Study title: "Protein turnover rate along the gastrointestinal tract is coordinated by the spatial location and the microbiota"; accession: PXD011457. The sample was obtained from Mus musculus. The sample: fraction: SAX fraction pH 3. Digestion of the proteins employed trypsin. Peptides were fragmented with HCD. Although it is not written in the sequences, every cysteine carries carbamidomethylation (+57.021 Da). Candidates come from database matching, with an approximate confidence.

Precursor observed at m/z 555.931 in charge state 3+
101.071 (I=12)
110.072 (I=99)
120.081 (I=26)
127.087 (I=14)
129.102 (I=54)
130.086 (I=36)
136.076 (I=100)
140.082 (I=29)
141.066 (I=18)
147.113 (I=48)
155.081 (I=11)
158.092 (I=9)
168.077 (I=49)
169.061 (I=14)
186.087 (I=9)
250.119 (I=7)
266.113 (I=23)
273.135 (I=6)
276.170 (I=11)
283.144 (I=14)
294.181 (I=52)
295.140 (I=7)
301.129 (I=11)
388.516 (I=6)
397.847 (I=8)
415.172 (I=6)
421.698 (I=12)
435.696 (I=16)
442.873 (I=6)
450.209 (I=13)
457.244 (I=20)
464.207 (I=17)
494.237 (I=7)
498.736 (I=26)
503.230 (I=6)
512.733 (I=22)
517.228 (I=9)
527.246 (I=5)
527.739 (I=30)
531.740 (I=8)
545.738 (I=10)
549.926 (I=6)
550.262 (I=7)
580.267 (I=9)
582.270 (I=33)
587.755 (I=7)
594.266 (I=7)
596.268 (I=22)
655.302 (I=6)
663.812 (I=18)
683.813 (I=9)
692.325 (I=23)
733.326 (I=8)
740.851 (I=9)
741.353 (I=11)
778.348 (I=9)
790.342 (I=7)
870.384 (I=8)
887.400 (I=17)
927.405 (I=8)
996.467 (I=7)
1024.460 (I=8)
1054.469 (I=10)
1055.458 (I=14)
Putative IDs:
#1 QGPGPSRDYNHYFK [0.90]
Modified residues: none | Chemical formula: C75H104N22O22 | Calculated monoisotopic mass: 1664.7696 Da | Matched intensity: 70% | Backbone bonds with an ion: 6 of 13 | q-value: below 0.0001 | Protein match: Keratin, type I cytoskeletal 19 (Krt19, P19001) | Taxon: Mus musculus
Peak labels: 101.071 = a1+ | 110.072 = imm. H | 120.081 = imm. F | 127.087 = int. GP-CO | 129.102 = y1-H2O+ | 130.086 = y1-NH3+ | 136.076 = imm. Y | 147.113 = y1+ | 155.081 = int. GP | 158.092 = a2+ | 168.077 = b2-H2O+ | 169.061 = b2-NH3+ | 186.087 = b2+ | 266.113 = b3-NH3+ | 273.135 = int. HY-CO | 276.170 = y2-H2O+ | 294.181 = y2+ | 301.129 = int. HY | 415.172 = int. YNH | 457.244 = y3+ | 494.237 = y12+++ | 527.739 = b10-H2O++ | 549.926 = parent-H2O+++ | 550.262 = parent-H2O+++ isotope | 596.268 = b11-H2O++ | 655.302 = y10-NH3++ | 663.812 = y10++ | 683.813 = y11-NH3++ | 692.325 = y11++ | 733.326 = int. PSRDYN | 740.851 = y12++ | 741.353 = y12++ isotope | 778.348 = b8-NH3+ | 1054.469 = b10-H2O+ | 1055.458 = b10-NH3+